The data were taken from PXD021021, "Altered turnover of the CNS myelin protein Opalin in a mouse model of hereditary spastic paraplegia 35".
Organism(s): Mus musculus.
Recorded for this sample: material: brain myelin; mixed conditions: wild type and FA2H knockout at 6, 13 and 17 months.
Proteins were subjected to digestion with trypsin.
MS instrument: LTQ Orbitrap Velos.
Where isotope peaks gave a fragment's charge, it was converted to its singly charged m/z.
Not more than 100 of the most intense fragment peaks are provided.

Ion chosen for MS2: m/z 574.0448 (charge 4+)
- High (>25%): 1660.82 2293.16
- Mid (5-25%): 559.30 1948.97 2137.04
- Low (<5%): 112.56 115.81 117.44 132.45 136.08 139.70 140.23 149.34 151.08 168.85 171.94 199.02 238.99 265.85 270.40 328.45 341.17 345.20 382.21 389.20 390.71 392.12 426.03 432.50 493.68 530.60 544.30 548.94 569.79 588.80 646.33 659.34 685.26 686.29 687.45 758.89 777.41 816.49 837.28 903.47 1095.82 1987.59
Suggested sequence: [+229.1629]-N[+0.9840]GK[+229.1629]DQDAEQAPEYRGR
Probability: 0.40
Runners-up: something else (0.60)
Annotated peaks:
136.08: immonium Y
345.20: b1
389.20: y6²⁺
559.30: b6²⁺
569.79: prec-NH3⁴⁺
588.80: y10²⁺
659.34: b8²⁺
758.89: b10²⁺
777.41: y6
1948.97: y15
2293.16: prec